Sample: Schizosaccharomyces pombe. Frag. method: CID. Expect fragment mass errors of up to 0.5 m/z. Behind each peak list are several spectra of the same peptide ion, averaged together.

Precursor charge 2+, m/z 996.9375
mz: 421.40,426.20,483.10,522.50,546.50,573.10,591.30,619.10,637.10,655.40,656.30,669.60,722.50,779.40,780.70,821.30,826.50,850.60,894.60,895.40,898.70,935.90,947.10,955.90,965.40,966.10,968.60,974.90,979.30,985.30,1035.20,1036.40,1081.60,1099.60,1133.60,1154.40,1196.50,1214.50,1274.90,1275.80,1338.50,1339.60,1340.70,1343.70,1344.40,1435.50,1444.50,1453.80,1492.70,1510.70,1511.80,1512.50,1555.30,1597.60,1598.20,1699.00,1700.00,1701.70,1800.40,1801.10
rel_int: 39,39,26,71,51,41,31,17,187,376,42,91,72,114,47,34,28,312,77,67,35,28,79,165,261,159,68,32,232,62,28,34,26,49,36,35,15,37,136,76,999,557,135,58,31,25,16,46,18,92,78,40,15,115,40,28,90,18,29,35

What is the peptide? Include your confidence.
FM(+15.99)TSGDPSM(+15.99)IDEQTFVR (99%)

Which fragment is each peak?
- y3, 421.40
- b4, 483.10
- y4, 522.50
- b6-H2O, 637.10
- b6, 655.40
- b6 isotope, 656.30
- y11^2, 669.60
- y6, 779.40
- b8-H2O, 821.30
- y7, 894.60
- b10-H2O, 1081.60
- b10, 1099.60
- y9, 1154.40
- b11-H2O, 1196.50
- b11, 1214.50
- y11, 1338.50
- y11 isotope, 1339.60
- b12, 1343.70
- y13-H2O, 1492.70
- y13, 1510.70
- y13 isotope, 1511.80
- y14, 1597.60
- b15-H2O, 1701.70